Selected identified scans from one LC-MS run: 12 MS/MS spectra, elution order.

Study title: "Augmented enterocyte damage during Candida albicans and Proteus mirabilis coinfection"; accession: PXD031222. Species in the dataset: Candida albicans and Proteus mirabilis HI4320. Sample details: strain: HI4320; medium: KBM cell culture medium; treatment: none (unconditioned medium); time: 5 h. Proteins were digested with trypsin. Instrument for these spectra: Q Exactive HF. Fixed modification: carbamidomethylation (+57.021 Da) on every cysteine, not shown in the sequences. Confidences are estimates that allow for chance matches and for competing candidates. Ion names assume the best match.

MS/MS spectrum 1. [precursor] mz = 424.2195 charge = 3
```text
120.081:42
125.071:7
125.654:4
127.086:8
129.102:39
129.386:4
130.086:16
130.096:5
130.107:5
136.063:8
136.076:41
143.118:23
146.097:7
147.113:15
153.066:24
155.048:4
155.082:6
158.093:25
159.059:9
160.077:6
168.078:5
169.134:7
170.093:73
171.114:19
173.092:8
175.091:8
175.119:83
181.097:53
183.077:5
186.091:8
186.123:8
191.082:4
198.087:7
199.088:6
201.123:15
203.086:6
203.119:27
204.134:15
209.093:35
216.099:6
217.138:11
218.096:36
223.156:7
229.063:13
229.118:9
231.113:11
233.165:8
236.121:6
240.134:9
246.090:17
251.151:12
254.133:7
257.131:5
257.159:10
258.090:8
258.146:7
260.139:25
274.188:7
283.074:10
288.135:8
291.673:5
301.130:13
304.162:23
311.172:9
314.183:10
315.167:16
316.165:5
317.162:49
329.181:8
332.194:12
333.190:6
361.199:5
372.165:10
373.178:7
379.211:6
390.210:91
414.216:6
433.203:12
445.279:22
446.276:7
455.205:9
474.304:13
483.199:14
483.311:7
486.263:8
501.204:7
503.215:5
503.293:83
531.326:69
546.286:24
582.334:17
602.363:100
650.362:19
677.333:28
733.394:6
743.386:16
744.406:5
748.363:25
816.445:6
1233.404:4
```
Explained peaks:
y1: 147.113
y2: 204.134
y3: 332.194
y4: 445.279
y5: 582.334
y5²⁺: 291.673
y7: 816.445
b4: 455.205
y1-H2O: 129.102
y1-NH3: 130.086
y2-H2O: 186.123
y3-H2O: 314.183
y3-NH3: 315.167
b2-H2O: 209.093
immonium Y: 136.076
Interpretation: EPVEAYHLQGK [0.90]
Formula: C57H87N15O18; Precursor error: +1.0 ppm; Observed mass: 1269.637 Da

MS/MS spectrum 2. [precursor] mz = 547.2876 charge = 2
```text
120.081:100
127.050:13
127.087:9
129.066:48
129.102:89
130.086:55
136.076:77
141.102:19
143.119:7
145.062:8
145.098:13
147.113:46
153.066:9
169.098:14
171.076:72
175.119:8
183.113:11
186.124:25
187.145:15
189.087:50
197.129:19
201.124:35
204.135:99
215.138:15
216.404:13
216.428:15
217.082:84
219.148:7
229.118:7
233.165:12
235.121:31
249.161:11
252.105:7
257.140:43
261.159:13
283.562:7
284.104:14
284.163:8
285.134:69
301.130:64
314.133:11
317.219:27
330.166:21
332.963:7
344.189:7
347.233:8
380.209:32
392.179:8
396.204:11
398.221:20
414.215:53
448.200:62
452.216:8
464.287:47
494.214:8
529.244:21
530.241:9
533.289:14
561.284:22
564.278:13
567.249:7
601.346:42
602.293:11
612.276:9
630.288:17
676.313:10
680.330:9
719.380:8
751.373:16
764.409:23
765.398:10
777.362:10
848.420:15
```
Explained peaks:
y1: 147.113
y2: 204.135
y3: 317.219
y4: 464.287
y5: 601.346
y6: 764.409
b2: 217.082
b3: 330.166
b5: 630.288
b6: 777.362
y1-H2O: 129.102
y1-NH3: 130.086
y2-H2O: 186.124
b5-H2O: 612.276
a2: 189.087
a5: 602.293
int DLY: 392.179
int HFI: 398.221
int LYH: 414.215
int YHF: 448.200
int DLYH: 529.244
int LYHF: 561.284
immonium F: 120.081
immonium Y: 136.076
Interpretation: TDLYHFIGK [0.99]
Formula: C52H76N12O14; Precursor error: +0.2 ppm; Observed mass: 1092.561 Da

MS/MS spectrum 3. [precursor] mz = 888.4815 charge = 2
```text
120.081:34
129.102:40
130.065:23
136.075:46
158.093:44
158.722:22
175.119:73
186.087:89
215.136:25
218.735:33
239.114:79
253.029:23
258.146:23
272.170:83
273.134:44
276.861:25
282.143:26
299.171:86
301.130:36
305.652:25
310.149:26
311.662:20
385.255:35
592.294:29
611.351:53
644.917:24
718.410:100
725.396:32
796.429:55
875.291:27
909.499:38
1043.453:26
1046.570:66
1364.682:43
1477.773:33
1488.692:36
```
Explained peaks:
y1: 175.119
y2: 272.170
y3: 385.255
y5: 611.351
y6: 725.396
y7: 796.429
y9: 1046.570
y13: 1477.773
b2: 186.087
b3: 299.171
b3-NH3: 282.143
a2: 158.093
immonium F: 120.081
Interpretation: NAILGNFHLANPEIPR [0.99]
Formula: C80H126N24O22; Precursor error: +0.3 ppm; Observed mass: 1774.948 Da

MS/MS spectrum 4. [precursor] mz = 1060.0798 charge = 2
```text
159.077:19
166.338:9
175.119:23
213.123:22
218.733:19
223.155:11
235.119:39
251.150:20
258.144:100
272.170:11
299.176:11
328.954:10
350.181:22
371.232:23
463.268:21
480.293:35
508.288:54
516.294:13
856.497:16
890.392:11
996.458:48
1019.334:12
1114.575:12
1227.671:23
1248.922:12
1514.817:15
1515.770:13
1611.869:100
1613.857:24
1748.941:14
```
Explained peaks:
y1: 175.119
y5: 516.294
y9: 856.497
y11: 1114.575
y12: 1227.671
y15: 1514.817
y16: 1611.869
y17: 1748.941
b2: 159.077
b3: 258.144
b4: 371.232
b5: 508.288
a5: 480.293
int IH-CO: 223.155
int HP: 235.119
int IH: 251.150
Interpretation: SAVIHPSSIIEEGAVIGANVR [0.99]
Formula: C92H155N27O30; Precursor error: +0.8 ppm; Observed mass: 2118.145 Da

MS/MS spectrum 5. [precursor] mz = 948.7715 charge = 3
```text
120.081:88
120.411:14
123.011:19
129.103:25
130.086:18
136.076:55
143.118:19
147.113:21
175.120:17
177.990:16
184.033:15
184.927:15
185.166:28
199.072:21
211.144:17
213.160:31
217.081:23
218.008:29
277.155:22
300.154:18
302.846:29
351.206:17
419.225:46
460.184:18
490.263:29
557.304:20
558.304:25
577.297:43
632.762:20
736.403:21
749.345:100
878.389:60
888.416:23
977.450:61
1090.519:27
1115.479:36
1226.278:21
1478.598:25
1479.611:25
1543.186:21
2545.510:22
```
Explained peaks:
y1: 147.113
y5: 419.225
y6: 490.263
y7: 577.297
y9: 749.345
y10: 878.389
y11: 977.450
y12: 1090.519
b3: 300.154
b4: 460.184
b10: 1115.479
b13: 1478.598
y1-H2O: 129.103
y1-NH3: 130.086
int LV-CO: 185.166
int SE-H2O: 199.072
int LV: 213.160
int SE: 217.081
int LY: 277.155
immonium F: 120.081
immonium Y: 136.076
b13+i: 1479.611
Interpretation: LADCSERDPAFSELYLVEGDSAGGSAK [0.90]
Formula: C120H186N32O46S; Precursor error: +0.2 ppm; Observed mass: 2843.293 Da

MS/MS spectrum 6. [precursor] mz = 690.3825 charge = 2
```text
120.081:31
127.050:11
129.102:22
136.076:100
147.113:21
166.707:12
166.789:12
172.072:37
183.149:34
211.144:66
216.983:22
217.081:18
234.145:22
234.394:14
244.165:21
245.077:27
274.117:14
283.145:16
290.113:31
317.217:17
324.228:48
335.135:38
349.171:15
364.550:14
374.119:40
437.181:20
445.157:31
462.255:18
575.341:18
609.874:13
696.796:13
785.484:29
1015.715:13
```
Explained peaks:
y1: 147.113
y2: 234.145
y3: 349.171
y4: 462.255
y5: 575.341
y7: 785.484
b2: 172.072
b3: 335.135
y1-H2O: 129.102
int IPI: 324.228
immonium F: 120.081
immonium Y: 136.076
Interpretation: GNYFIPIIIDSK [0.99]
Formula: C66H102N14O18; Precursor error: +0.6 ppm; Observed mass: 1378.750 Da

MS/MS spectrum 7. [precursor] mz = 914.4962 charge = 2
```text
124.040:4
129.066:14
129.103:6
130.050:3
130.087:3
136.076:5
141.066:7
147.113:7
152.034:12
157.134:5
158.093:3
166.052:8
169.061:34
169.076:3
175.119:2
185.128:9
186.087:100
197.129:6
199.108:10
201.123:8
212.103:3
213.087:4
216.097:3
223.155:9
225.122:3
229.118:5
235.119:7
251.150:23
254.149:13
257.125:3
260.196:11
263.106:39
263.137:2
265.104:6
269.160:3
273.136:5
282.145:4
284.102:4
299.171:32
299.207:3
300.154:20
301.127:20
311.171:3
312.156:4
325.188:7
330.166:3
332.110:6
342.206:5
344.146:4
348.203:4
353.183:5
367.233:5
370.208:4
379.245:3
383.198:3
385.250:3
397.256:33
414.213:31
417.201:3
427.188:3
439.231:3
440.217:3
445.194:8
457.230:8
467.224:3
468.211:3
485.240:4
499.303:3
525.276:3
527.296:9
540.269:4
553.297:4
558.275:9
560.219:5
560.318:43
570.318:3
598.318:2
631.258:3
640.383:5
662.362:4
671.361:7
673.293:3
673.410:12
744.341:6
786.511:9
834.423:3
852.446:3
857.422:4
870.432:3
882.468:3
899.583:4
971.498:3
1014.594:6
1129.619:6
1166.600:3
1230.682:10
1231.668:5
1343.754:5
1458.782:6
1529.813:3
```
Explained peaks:
y1: 147.113
y2: 260.196
y3: 397.256
y4: 560.318
y5: 673.410
y7: 899.583
y8: 1014.594
y9: 1129.619
y10: 1230.682
y11: 1343.754
y12: 1458.782
y13: 1529.813
b2: 186.087
b3: 299.171
b4: 370.208
b5: 485.240
b6: 598.318
y1-H2O: 129.103
y1-NH3: 130.087
y3-H2O: 379.245
b2-NH3: 169.061
b3-NH3: 282.145
b4-NH3: 353.183
b5-H2O: 467.224
b5-NH3: 468.211
a2: 158.093
int LA-CO: 157.134
int LA: 185.128
int DL-CO: 201.123
int HL-CO: 223.155
int DL: 229.118
int HL: 251.150
int YH-CO: 273.136
int LAD: 300.154
int YH: 301.127
int DLT-H2O: 312.156
int DLT: 330.166
int TDD: 332.110
int DDI: 344.146
int IYH: 414.213
int DLTD: 445.194
int DDIL: 457.230
int LIYH: 527.296
immonium Y: 136.076
Interpretation: GQLADLTDDILIYHLK [0.99]
Formula: C83H134N20O26; Precursor error: +0.0 ppm; Observed mass: 1826.978 Da

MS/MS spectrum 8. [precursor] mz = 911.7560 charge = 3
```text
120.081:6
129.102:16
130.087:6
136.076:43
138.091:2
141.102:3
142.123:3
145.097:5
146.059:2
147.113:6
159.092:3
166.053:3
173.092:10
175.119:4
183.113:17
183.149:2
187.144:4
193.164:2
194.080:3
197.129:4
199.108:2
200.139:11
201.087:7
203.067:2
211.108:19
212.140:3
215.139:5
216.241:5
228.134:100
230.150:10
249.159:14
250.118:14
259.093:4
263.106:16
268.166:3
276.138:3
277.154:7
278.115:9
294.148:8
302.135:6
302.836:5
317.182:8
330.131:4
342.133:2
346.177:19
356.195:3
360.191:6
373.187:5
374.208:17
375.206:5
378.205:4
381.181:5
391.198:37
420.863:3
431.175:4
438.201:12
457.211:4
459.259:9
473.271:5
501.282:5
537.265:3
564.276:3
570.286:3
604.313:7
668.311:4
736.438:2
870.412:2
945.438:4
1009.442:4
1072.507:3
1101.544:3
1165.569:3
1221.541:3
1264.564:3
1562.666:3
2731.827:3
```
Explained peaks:
y1: 147.113
y2: 294.148
y3: 381.181
y4: 438.201
y5: 537.265
y6: 668.311
y9: 1009.442
b2: 228.134
b3: 391.198
y1-H2O: 129.102
y1-NH3: 130.087
y2-CH4SO: 230.150
y2-H2O: 276.138
y3-CH4SO: 317.182
y5-CH4SO: 473.271
y6-CH4SO: 604.313
y9-CH4SO: 945.438
b2-NH3: 211.108
b3-H2O: 373.187
a2: 200.139
int TA-CO: 145.097
int TA: 173.092
int LT-CO: 187.144
int LT-H2O: 197.129
int AE: 201.087
int DS: 203.067
int LT: 215.139
int YL-CO: 249.159
int NY-CO: 250.118
int EE: 259.093
int YL: 277.154
int NY: 278.115
int TAE: 302.135
int AEE: 330.131
int PED: 342.133
int YLT-H2O: 360.191
int YLT: 378.205
int TAEE: 431.175
immonium F: 120.081
immonium Y: 136.076
immonium W: 159.092
Interpretation: LNYLTAEEFDSWVRPEDMVGSM(ox)K [0.90]
Formula: C120H181N29O40S2; Precursor error: -0.0 ppm; Observed mass: 2732.246 Da

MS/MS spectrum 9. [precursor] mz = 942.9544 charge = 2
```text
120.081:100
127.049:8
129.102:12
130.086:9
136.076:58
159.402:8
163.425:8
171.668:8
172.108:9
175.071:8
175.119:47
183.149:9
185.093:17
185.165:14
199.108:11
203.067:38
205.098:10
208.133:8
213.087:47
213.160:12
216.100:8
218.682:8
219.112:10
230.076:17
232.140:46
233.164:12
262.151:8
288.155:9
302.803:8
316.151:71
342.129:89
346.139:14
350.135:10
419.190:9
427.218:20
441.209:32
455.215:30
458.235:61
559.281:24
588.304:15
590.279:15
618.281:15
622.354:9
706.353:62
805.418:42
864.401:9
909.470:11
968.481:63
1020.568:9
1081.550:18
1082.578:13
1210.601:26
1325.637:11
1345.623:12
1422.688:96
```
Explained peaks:
y1: 175.119
y2: 232.140
y4: 458.235
y5: 559.281
y6: 706.353
y7: 805.418
y8: 968.481
y10: 1210.601
y11: 1325.637
y12: 1422.688
b2: 203.067
b3: 316.151
y4-NH3: 441.209
a2: 175.071
a3: 288.155
int PD-CO: 185.093
int TP: 199.108
int PD: 213.087
int PDE: 342.129
int PDEI: 455.215
int PDEIY: 618.281
immonium F: 120.081
immonium Y: 136.076
Interpretation: SDLFPDEIYVFTPEGR [0.99]
Formula: C87H125N19O28; Precursor error: +0.1 ppm; Observed mass: 1883.894 Da

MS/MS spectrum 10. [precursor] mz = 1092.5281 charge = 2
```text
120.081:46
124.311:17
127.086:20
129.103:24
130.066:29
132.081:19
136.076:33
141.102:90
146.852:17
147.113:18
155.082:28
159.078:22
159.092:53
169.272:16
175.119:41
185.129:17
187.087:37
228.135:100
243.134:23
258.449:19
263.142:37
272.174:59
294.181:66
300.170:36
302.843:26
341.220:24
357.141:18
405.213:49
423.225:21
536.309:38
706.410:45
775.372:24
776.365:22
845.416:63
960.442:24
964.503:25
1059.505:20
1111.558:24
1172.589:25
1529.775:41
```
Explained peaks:
y1: 147.113
y2: 294.181
y3: 423.225
y4: 536.309
y6: 706.410
y8: 964.503
y9: 1111.558
b2: 300.170
y1-H2O: 129.103
y3-H2O: 405.213
a2: 272.174
immonium F: 120.081
immonium W: 159.092
Interpretation: LWTGEDGNSLFEEGIIEFK [0.90]
Formula: C100H146N22O33; Precursor error: -0.3 ppm; Observed mass: 2183.042 Da
Apparently also in the isolation window: VQIAENPFILVDGSSYLYR/2 at m/z 1092.57, with y1 175.119, b2 228.135, b3 341.220, y7 845.416, y8 960.442, y9 1059.505, y10 1172.589

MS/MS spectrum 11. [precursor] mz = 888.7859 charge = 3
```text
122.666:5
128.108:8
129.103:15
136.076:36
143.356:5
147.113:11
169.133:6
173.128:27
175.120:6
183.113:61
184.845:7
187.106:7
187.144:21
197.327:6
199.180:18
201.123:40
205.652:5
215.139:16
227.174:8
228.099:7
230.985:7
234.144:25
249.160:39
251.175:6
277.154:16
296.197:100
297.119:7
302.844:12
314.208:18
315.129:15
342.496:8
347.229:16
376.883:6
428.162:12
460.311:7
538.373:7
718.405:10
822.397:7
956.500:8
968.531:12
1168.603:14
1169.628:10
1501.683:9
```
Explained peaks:
y1: 147.113
y2: 234.144
y3: 347.229
y4: 460.311
y6: 718.405
y8: 968.531
y10: 1168.603
b2: 201.123
b3: 314.208
y1-H2O: 129.103
b2-H2O: 183.113
b3-H2O: 296.197
a2: 173.128
int TL-CO: 187.144
int LI-CO: 199.180
int TL: 215.139
int LI: 227.174
immonium Y: 136.076
Interpretation: VTLISGSTMGSAEYVAEHLEEILSK [0.90]
Formula: C116H190N28O41S; Precursor error: -0.2 ppm; Observed mass: 2663.336 Da

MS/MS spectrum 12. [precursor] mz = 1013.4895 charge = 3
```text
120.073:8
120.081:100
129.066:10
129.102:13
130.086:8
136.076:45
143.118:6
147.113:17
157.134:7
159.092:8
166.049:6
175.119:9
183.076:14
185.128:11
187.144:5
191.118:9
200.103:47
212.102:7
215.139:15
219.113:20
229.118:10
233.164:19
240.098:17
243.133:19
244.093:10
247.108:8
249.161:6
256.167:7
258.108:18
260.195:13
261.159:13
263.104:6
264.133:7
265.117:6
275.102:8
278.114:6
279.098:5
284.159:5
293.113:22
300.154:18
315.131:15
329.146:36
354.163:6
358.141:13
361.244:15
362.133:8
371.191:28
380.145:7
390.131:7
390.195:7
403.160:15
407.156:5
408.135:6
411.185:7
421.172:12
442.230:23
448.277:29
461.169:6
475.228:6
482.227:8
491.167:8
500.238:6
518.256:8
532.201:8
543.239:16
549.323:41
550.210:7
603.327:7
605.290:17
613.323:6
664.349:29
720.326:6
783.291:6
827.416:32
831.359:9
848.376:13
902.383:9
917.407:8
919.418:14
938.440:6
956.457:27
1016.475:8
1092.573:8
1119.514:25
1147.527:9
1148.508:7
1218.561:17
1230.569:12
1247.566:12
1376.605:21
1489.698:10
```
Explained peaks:
y1: 147.113
y2: 260.195
y3: 361.244
y4: 448.277
y5: 549.323
y6: 664.349
y7: 827.416
y8: 956.457
y9: 1119.514
y10: 1247.566
y11: 1376.605
y12: 1489.698
b2: 200.103
b3: 329.146
b4: 442.230
b5: 605.290
b7: 848.376
b8: 919.418
b10: 1147.527
b11: 1218.561
y1-H2O: 129.102
y1-NH3: 130.086
y8-H2O: 938.440
y10-NH3: 1230.569
b2-NH3: 183.076
b7-NH3: 831.359
b8-NH3: 902.383
int AL-CO: 157.134
int AL: 185.128
int TL-CO: 187.144
int AF-CO: 191.118
int TL: 215.139
int AF: 219.113
int LD: 229.118
int FL-CO: 233.164
int QE-H2O: 240.098
int EL: 243.133
int NE: 244.093
int ALA: 256.167
int QE: 258.108
int FL: 261.159
int YE-CO: 265.117
int YE-H2O: 275.102
int YN: 278.114
int YD: 279.098
int YE: 293.113
int ALD: 300.154
int NEA: 315.131
int YDT-H2O: 362.133
int QEL: 371.191
int YDT: 380.145
int EQY-H2O: 403.160
int YNE: 407.156
int EQY: 421.172
int FLEQ: 518.256
int EQYE: 550.210
immonium F: 120.081
immonium Y: 136.076
Interpretation: AQELYNEALDALAFLEQYEYDTSTLK [0.99]
Formula: C137H204N30O48; Precursor error: +0.7 ppm; Observed mass: 3037.447 Da